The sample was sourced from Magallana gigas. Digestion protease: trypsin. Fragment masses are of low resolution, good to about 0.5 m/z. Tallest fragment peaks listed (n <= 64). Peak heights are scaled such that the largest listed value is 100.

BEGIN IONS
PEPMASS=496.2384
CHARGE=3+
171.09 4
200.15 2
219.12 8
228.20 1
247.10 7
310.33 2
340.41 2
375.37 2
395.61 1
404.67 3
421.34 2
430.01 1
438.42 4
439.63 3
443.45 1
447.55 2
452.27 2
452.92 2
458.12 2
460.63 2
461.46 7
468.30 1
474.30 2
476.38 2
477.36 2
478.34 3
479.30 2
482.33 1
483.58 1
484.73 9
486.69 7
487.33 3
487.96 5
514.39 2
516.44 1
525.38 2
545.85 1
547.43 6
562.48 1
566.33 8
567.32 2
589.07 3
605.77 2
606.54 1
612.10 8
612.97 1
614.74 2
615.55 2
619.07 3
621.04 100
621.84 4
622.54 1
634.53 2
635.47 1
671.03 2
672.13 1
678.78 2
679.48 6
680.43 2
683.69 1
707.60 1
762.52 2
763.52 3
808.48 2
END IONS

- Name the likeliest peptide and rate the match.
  {"DMFREELQQYK": "99%"}

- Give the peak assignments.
  219.12	a2
247.10	b2
438.42	y3
461.46	b7++
525.38	b8++
547.43	y8++
566.33	y4
567.32	y4 M+1
621.04	y9++
671.03	b10++